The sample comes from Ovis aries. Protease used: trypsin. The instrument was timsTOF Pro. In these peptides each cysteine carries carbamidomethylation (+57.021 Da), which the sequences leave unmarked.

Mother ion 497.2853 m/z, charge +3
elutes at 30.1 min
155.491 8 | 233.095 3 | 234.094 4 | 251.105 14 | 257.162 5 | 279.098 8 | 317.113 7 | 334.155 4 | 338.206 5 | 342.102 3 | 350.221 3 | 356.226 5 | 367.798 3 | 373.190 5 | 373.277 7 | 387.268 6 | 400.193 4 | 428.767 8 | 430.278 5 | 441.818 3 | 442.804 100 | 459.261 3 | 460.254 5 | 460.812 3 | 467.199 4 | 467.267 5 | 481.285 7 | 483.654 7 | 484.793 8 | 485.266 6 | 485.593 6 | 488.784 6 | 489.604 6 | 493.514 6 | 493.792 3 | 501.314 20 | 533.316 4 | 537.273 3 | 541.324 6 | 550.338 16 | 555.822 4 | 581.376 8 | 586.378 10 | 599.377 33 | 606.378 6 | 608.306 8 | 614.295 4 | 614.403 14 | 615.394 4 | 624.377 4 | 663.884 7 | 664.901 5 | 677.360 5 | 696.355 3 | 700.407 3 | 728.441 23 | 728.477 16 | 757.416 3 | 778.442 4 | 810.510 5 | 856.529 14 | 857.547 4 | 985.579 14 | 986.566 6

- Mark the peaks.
  251.105 [a2]; 257.162 [y2-NH3]; 279.098 [b2]; 356.226 [int. KNI]; 373.190 [b6-NH3++]; 387.268 [y3]; 428.767 [y7++]; 501.314 [y4]; 541.324 [y9-NH3++]; 606.378 [y10++]; 614.403 [y5]; 663.884 [y11++]; 728.441 [y6]; 856.529 [y7]; 985.579 [y8]

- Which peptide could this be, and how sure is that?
  YDLLEKNINIVR - firm, 99%

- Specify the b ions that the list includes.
  b2.

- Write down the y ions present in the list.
  y3, y4, y5, y6, y7, y8, y10 and y11.

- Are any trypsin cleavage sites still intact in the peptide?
  1, namely after K6.